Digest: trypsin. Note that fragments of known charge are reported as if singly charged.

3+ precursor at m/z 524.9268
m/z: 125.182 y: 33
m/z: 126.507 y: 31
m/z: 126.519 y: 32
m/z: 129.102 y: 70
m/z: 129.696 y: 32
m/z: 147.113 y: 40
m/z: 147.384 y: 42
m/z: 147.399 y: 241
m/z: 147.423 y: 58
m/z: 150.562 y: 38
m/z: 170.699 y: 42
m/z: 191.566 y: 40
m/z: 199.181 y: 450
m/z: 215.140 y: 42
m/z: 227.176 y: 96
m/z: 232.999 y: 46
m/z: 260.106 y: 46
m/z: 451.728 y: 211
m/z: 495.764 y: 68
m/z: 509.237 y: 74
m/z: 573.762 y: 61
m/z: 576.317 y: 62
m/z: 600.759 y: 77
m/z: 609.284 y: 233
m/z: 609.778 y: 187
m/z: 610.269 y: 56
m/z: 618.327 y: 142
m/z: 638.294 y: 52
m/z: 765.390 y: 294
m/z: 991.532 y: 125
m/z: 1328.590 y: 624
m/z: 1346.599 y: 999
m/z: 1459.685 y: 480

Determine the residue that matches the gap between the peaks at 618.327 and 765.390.
Observed 147.063, residue mass 147.068, matched to phenylalanine (F).

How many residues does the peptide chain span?
Number of residues: 13.

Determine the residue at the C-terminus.
K (lysine).

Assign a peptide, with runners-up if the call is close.
- LLEAEDHFEGERK	0.99

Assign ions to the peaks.
147.11 y1 | 618.33 y5 | 765.39 y6 | 451.73 y7++ | 509.24 y8++ | 573.76 y9++ | 609.28 y10++ | 1346.60 y11 | 1459.69 y12 | 227.18 b2 | 129.10 y1-H2O | 1328.59 y11-H2O | 199.18 a2

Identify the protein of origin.
JNK-interacting protein 3 (LOC118264681, A0A9R0CXX6, Spodoptera frugiperda), residues 103 to 115; the same sequence is also encoded elsewhere (other genes: 2).

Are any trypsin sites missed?
1 left uncut: after R12.